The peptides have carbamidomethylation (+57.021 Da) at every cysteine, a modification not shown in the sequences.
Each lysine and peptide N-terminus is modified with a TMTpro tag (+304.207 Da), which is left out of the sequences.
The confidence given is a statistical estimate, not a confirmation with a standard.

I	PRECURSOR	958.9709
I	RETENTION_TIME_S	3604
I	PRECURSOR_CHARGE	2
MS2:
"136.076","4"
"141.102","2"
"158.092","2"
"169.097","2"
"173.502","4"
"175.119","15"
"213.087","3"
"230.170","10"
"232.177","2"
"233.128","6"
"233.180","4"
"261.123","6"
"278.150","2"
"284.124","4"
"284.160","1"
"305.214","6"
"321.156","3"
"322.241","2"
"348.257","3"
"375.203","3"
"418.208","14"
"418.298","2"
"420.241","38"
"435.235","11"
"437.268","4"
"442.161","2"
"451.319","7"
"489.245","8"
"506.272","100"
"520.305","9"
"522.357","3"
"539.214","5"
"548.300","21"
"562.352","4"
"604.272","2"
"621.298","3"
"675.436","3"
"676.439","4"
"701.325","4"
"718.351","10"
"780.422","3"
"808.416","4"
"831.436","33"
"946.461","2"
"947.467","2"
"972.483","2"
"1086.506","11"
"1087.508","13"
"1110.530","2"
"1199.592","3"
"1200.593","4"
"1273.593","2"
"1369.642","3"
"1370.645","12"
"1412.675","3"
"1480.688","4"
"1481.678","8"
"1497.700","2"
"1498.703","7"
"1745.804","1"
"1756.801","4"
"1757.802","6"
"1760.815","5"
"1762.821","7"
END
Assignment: DQPYYDIPDAPYR
Estimated probability: 0.99
Mods: only the fixed ones | Molecular formula: C82[13C]7H126N18[15N]2O27 | Backbone bonds with an ion: 10 of 12 | Order not fixed by the main ion series: P3-Y4, P11-Y12
Ions assigned:
506.272: y(4)
420.241: b(1)
831.436: y(7)
548.300: b(2)
175.119: y(1)
418.208: y(3)-NH3
1087.508: b(6) M+1
1086.506: b(6)
435.235: y(3)
718.351: y(6)
520.305: a(2)
489.245: y(4)-NH3
261.123: internal PY
305.214: intact tag
233.128: internal PY-CO
539.214: internal PYYD
701.325: y(6)-NH3
808.416: b(4)
1200.593: b(7) M+1
136.076: Y immonium
284.124: internal PDA
1369.642: y(11)
780.422: a(4)
1199.592: b(7)
621.298: y(5)
321.156: y(2)-NH3
213.087: internal PD
1497.700: y(12)
169.097: internal AP
604.272: y(5)-NH3
141.102: internal AP-CO
158.092: y(1)-NH3
442.161: internal YYD
946.461: y(8)

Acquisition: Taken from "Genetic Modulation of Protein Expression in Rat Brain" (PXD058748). The biological source of the sample is Rattus norvegicus. Enzymatic digestion was performed using trypsin. MS2 spectra: HCD, acquired on Orbitrap Fusion.